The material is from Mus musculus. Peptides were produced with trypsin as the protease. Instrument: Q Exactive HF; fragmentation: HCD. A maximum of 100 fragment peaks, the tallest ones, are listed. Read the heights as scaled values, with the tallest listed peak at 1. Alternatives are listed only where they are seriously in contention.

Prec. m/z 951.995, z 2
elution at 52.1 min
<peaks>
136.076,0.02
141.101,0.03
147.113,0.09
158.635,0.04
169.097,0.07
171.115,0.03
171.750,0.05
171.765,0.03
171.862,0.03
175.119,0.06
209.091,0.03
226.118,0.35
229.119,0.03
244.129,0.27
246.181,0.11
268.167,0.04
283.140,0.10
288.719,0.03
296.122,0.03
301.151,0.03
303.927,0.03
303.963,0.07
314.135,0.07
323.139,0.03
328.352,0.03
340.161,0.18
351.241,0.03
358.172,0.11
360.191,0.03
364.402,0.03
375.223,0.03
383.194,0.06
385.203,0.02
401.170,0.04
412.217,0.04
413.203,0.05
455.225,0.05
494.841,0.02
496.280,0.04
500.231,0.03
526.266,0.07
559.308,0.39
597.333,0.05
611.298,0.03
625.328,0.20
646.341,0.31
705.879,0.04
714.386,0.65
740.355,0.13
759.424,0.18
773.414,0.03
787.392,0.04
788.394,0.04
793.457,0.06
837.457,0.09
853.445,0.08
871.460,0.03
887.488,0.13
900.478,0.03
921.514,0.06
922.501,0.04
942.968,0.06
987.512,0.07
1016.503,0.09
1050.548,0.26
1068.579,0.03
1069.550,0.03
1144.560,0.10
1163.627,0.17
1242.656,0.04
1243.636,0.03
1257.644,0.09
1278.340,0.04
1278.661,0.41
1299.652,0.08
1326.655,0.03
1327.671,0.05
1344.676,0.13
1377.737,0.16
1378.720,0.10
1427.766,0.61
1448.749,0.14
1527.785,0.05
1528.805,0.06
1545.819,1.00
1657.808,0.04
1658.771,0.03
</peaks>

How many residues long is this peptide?
The peptide has 18 residues.

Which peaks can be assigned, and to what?
y1 = 147.113, y2 = 246.181, y3 = 375.223, y5 = 559.308, y6 = 646.341, y7 = 759.424, y8 = 887.488, y9 = 1050.548, y10 = 1163.627, y11 = 1278.661, y12 = 1377.737, y13 = 1448.749, y14 = 1545.819, y14++ = 773.414, y15++ = 837.457, b4 = 358.172, b5 = 455.225, b6 = 526.266, b7 = 625.328, b8 = 740.355, b9 = 853.445, b10 = 1016.503, b11 = 1144.560, b12 = 1257.644, b13 = 1344.676, b16 = 1657.808, y14-H2O = 1527.785, y14-NH3 = 1528.805, b4-H2O = 340.161, b13-H2O = 1326.655, b13-NH3 = 1327.671, a7 = 597.333, int PA-CO = 141.101, int PA = 169.097, int AV = 171.115, int DL = 229.119, int DK = 244.129, int PAV = 268.167, int PSE-H2O = 296.122, int GDK = 301.151, int PSE = 314.135, int PAVD = 383.194, int DKPA = 412.217, int PSEV = 413.203, int PAVDL = 496.280, immonium Y = 136.076

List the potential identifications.
GGDKPAVDLYQLSPSEVK
Match confidence: high, 99%
Other contenders: nothing close

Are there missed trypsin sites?
None were missed.

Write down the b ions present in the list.
b4, b5, b6, b7, b8, b9, b10, b11, b12, b13 and b16.